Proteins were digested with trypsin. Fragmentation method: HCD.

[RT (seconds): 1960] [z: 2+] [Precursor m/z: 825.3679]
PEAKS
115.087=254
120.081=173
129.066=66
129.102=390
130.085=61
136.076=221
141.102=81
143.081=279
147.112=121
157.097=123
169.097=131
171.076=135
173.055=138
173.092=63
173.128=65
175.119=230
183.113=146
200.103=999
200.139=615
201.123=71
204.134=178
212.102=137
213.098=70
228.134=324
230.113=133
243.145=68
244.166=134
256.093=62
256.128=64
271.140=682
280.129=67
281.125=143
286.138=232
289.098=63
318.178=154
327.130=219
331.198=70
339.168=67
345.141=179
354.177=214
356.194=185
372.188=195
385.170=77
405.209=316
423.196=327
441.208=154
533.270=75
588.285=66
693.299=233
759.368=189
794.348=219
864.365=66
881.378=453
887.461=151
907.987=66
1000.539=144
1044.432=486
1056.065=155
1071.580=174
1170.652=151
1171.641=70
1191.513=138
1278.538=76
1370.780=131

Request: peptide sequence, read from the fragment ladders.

The precursor at m/z 825.3679 with charge 2+ has a neutral mass of 1648.721 Da.

With water plus a proton (19.018) as the starting point, the y ladder from the C-terminus reads:
y1 147.112: +128.094 = K
y2 204.134: +57.022 = G
y3 318.178: +114.044 = N
y4 405.209: +87.031 = S
y5 533.270: +128.061 = Q
y6 693.299: +160.029 = C(+57.02)
y7 794.348: +101.049 = T
y8 881.378: +87.030 = S
y9 1044.432: +163.054 = Y
y10 1191.513: +147.081 = F
y11 1278.538: +87.025 = S
The last y ion falls 371.19 short of MH+, which corresponds to residues left unassigned

b ladder, starting at 1.007 for a proton, read from the N-terminus:
b? 143.081: +142.074 = perhaps A + A
b? 200.103: +57.022 = G
b? 271.140: +71.037 = A
b? 372.188: +101.048 = T

Putting the steps together: <gap 142.074>GATSFYSTC(+57.02)QSNGK. This is not a full sequence.

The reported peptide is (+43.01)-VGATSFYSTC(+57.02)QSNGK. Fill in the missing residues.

142.074: (+43.01)-V, 142.074 by calculation
The peptide's calculated mass is 1648.715 Da.

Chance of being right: 99%
What each peak is: a(1) 115.09; immonium F 120.08; internal GA 129.07; y(1)-H2O 129.10; y(1)-NH3 130.09; immonium Y 136.08; b(1) 143.08; y(1) 147.11; internal AT 173.09; b(2) 200.10; y(2) 204.13; internal GAT-H2O 212.10; internal GAT 230.11; a(3) 243.15; b(3) 271.14; internal C(+57.02)Q 289.10; y(3) 318.18; b(4)-H2O 354.18; b(4) 372.19; y(4) 405.21; b(5)-H2O 441.21; y(5) 533.27; b(6)-H2O 588.29; y(6) 693.30; y(7) 794.35; y(8)-NH3 864.37; y(8) 881.38; y(9) 1044.43; y(10) 1191.51; y(11) 1278.54